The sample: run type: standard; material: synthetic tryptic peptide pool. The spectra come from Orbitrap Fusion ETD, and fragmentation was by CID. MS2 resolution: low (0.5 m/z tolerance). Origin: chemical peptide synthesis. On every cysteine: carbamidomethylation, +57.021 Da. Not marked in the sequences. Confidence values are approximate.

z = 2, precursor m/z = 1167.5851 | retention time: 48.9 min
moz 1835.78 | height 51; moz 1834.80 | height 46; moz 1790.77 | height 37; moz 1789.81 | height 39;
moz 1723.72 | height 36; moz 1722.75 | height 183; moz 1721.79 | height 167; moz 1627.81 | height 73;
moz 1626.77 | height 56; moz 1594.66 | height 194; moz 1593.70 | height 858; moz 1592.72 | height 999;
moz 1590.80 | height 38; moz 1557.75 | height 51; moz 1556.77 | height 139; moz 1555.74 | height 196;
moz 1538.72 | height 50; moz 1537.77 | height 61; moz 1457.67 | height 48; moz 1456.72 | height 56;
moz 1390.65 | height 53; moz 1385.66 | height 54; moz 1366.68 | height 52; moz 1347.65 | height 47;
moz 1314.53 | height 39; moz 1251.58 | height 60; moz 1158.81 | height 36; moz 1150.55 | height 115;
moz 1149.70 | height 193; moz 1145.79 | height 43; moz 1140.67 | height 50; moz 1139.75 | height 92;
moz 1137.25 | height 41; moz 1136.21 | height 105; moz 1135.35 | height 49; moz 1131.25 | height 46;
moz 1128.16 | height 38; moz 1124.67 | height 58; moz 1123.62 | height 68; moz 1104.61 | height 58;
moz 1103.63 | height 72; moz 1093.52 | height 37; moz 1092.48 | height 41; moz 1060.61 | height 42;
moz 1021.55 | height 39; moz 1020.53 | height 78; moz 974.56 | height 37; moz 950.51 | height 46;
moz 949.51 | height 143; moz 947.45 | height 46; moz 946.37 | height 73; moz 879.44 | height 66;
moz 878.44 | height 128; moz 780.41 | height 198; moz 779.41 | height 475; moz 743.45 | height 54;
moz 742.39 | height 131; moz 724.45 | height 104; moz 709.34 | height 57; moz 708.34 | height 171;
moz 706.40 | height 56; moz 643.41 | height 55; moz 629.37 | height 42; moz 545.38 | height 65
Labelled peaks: 545.38 is y4, 708.34 is y5 +Y, 779.41 is y6 +A, 878.44 is y7 +V, 949.51 is y8 +A, 1020.53 is y9 +A, 1251.58 is y11 +CA, 1366.68 is y12 +D, 1592.72 is y14 +PE, 1721.79 is y15 +E, 1834.80 is y16 +L, 974.56 is y17++ +L, 742.39 is b7, 1314.53 is b12, 1385.66 is b13 +A, 1456.72 is b14 +A, 1555.74 is b15 +V, 1626.77 is b16 +A, 1789.81 is b17 +Y, 724.45 is b7-H2O, 1537.77 is b15-H2O, 709.34 is y5 M+1, 743.45 is b7 M+1, 780.41 is y6 M+1, 879.44 is y7 M+1, 1021.55 is y9 M+1, 1457.67 is b14 M+1, 1538.72 is b15-H2O M+1, 1556.77 is b15 M+1, 1593.70 is y14 M+1, 1722.75 is y15 M+1, 1790.77 is b17 M+1, 1835.78 is y16 M+1
Ranking:
  VSSLLLEPEDCAAAVAYCLPR (probable)
Modifications: only the fixed ones | Molecular formula: C101H164N26O33S2 | Calculated mass: 2333.1396 Da | Precursor mass error: +6.9 ppm | Intensity explained: 71% | Bond coverage: 12 of 20 | Measured neutral mass: 2333.156 Da | Termini: one end was not made by the enzyme | Residues the ladder does not order: V1-L4, P8-E9, C11-A12, C18-R21